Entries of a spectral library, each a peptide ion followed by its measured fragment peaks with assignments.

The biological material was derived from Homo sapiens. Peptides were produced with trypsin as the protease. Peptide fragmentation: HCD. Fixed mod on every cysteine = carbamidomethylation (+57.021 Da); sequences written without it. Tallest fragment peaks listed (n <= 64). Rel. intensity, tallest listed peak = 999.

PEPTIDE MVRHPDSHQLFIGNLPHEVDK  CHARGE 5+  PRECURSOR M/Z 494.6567
101.071[263] [Imm-Q]
104.053[71] [Imm-M]
110.072[481] [Imm-H]
120.081[791] [Imm-F]
129.102[271] [y1-H2O+]
130.086[175] [y1-NH3+]
136.076[147]
145.061[246]
147.113[229] [y1+]
171.113[75] [int IG]
172.072[216] [int GN]
201.123[237] [int EV-CO]
203.121[66] [a2+]
205.035[158]
211.799[168]
211.805[894]
211.815[76]
211.819[76]
211.828[70]
229.118[165] [int EV]
233.165[499] [int LF-CO]
240.098[132]
249.160[194]
261.160[225] [int LF]
262.140[79] [y2+]
283.122[65]
285.156[260] [int IGN]
312.178[73]
326.496[196]
361.208[71] [y3+]
362.685[123] [y6++]
363.506[501] [b9+++]
370.245[66]
387.217[199] [b3+]
391.869[164]
398.240[115] [int IGNL]
401.200[135] [b10+++]
425.261[174]
440.892[71]
466.729[388]
471.722[122] [b8-H2O++]
480.727[543] [b8++]
487.497[67]
489.240[229]
490.251[168] [y4+]
504.759[316] [y9++]
524.276[478] [b4+]
530.759[74]
538.346[178]
544.756[891] [b9++]
561.301[347] [y10++]
578.257[198] [int PHEVD]
578.312[120]
582.813[143]
601.298[509] [b10++]
627.310[402] [y5+]
634.835[217] [y11++]
667.389[240]
674.832[179] [b11++]
724.362[999] [y6+]
837.445[155] [y7+]
862.405[142]
895.950[138]
1008.511[531] [y9+]
P(correct): 0.99